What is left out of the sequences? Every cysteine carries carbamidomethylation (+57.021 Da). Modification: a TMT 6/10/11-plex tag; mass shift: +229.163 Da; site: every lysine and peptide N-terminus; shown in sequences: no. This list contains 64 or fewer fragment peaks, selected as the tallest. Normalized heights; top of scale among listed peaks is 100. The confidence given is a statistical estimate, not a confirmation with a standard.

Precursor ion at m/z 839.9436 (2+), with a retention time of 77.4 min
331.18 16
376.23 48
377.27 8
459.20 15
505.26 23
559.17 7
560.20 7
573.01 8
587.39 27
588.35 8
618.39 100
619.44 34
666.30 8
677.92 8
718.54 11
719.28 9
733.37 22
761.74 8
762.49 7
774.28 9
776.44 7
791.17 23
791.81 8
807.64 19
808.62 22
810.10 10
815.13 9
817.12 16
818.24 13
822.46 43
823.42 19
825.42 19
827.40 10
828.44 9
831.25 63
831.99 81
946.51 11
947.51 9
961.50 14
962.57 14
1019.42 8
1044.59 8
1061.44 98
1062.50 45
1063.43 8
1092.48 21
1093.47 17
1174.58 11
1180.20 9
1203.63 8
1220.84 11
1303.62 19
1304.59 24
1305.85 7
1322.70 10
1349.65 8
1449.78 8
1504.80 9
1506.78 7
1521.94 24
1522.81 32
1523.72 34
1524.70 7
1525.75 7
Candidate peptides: {"TQQMNNDLEK": "99%"}
Chemical formula: C64[13C]8H121N17[15N]2O24S; Precursor mass error: -2.1 ppm; Bonds covered: 8 of 9; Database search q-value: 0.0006; Protein: Girdin (CCDC88A, Q3V6T2); Location: 918-927; Protein's organism: Homo sapiens; Order not fixed by the main ion series: none
Peaks accounted for: b1 331.18 | y1 376.23 | y1 iso1 377.27 | b2 459.20 | y2 505.26 | a3 559.17 | b3 587.39 | b3 iso1 588.35 | y3 618.39 | y3 iso1 619.44 | y4 733.37 | p-H2O^2 831.25 | b6 946.51 | b6 iso1 947.51 | y6 961.50 | b7 1061.44 | b7 iso1 1062.50 | y7 1092.48 | y7 iso1 1093.47 | b8 1174.58 | y8-NH3 1203.63 | b9 1303.62

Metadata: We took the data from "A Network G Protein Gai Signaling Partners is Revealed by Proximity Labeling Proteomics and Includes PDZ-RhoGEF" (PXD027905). The sample was prepared from Homo sapiens. The proteins underwent trypsin digestion. How were the spectra acquired? On Orbitrap Fusion, using CID. Expect fragment mass errors of up to 0.5 m/z.